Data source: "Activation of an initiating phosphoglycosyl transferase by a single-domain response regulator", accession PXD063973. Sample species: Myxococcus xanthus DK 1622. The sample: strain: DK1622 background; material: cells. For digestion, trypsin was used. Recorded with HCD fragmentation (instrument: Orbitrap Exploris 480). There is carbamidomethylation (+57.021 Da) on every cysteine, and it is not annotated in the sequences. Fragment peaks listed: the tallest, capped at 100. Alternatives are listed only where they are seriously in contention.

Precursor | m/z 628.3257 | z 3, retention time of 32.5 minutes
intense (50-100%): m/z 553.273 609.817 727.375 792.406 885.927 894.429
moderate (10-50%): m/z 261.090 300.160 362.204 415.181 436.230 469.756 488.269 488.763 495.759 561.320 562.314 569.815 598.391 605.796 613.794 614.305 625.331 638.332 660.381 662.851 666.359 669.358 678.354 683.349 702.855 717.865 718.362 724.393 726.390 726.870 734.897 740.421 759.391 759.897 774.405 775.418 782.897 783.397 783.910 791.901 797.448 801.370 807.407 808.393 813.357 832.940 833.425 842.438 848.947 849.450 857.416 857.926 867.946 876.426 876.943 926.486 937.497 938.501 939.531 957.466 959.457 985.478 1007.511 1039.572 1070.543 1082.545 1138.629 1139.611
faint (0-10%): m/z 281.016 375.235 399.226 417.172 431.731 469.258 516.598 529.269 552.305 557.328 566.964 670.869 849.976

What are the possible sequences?
DALDQGRPLTAHELFSL (0.99)

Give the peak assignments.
[(300.160, "b3"), (415.181, "b4"), (638.332, "b12++"), (670.869, "y12++"), (702.855, "b13++"), (726.390, "y13-NH3++"), (727.375, "y6-H2O"), (734.897, "y13++"), (759.391, "b14++"), (759.897, "b14++ iso1"), (783.397, "y14-H2O++"), (783.910, "y14-NH3++"), (792.406, "y14++"), (848.947, "y15++"), (849.450, "y15++ iso1"), (876.426, "b16++")]

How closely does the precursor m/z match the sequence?
We calculate m/z 628.3268, so the error is -1.7 ppm.

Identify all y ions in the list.
y12, y13, y14 and y15.